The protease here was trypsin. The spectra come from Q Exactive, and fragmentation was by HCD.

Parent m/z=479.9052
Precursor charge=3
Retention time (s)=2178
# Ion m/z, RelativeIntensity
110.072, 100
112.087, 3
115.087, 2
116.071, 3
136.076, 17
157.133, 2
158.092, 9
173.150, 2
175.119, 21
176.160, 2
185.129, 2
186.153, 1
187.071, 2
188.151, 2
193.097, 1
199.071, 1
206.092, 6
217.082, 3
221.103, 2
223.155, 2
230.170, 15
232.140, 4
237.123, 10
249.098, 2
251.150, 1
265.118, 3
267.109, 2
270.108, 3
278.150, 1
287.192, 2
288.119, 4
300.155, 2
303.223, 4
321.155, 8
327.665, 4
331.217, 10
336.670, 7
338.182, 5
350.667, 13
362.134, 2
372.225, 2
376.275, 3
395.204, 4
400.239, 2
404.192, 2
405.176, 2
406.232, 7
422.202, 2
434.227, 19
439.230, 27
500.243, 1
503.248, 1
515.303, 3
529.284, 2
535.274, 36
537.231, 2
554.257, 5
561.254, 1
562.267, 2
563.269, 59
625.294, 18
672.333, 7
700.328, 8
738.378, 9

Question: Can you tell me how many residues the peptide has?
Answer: A total of 10 residues.

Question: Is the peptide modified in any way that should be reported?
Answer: Yes. Reportable: a TMT 6/10/11-plex tag on the N-terminus.

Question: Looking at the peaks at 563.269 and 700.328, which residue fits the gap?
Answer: A gap of 137.059 fits histidine (H), residue mass 137.059.

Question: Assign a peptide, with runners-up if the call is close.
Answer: [+229.1629]-TCEHLADTYR [0.99]

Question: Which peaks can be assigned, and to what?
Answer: {"110.07": "imm. H", "112.09": "imm. R-17", "136.08": "imm. Y", "157.13": "internal LA-28", "158.09": "y1-17", "175.12": "y1", "185.13": "internal LA", "187.07": "internal AD", "199.07": "internal DT-18", "217.08": "internal DT", "223.16": "internal HL-28", "230.17": "whole tag", "237.12": "internal TY-28", "249.10": "internal EH-18", "251.15": "internal HL", "265.12": "internal TY", "267.11": "internal EH", "270.11": "internal ADT-18", "288.12": "internal ADT", "300.16": "internal LAD", "303.22": "a1", "321.16": "y2-17", "331.22": "b1", "338.18": "y2", "350.67": "b4^2+", "406.23": "a2", "422.20": "y3-17", "434.23": "b2", "439.23": "y3", "500.24": "b7^2+", "535.27": "a3", "537.23": "y4-17", "554.26": "y4", "563.27": "b3", "625.29": "y5", "672.33": "a4", "700.33": "b4", "738.38": "y6"}

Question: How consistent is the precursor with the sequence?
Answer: Calculation gives m/z 479.9046, hence an error of +1.2 ppm.